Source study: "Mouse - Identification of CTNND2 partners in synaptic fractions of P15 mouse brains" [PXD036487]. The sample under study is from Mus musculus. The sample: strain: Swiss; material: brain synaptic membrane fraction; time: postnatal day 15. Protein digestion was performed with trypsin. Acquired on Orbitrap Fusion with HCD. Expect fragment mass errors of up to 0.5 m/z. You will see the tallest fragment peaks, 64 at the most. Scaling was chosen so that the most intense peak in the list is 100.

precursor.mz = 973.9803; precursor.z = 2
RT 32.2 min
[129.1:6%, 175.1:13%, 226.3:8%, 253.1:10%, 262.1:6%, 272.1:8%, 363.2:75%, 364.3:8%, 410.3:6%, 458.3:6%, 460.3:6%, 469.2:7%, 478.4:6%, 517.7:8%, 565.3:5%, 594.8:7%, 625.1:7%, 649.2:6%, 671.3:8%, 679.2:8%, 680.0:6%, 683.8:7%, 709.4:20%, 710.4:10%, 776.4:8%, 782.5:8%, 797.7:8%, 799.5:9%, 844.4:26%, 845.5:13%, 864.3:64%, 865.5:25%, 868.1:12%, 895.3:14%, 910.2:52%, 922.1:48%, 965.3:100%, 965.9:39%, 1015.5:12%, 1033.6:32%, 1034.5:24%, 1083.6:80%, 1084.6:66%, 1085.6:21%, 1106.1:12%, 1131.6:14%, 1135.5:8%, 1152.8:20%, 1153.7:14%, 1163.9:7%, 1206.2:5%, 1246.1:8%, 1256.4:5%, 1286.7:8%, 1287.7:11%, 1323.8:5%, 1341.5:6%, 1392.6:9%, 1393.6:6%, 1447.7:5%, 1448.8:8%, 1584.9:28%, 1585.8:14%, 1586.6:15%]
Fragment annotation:
965.3 precursor-H2O++
363.2 y3+
910.2 y17++
965.9 precursor-NH3++
1033.6 y9+
1584.9 b16+
1034.5 y9+ iso1
1585.8 b16+ iso1
1131.6 y10-NH3+
175.1 y1+
1015.5 y9-H2O+
799.5 b9+
1392.6 y13-NH3+
517.7 y9++
782.5 b9-NH3+
226.3 b3+
364.3 y3+ iso1
1341.5 b14+
478.4 y4+
262.1 y2+
1393.6 y13-NH3+ iso1
460.3 y4-H2O+
129.1 b2+
1323.8 b14-H2O+
Possible identities:
- GAPVNVSSSDLTGRQDTSR (99%)
Molecular formula: C77H131N27O32
Theoretical neutral mass: 1945.9453 Da
Precursor error: +0.4 ppm
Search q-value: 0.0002
Source protein: Casein kinase I isoform delta (Csnk1d, Q9DC28)
Measured neutral mass: 1945.946 Da
Order not fixed by the main ion series: G1-A2, V4-S9, L11-R14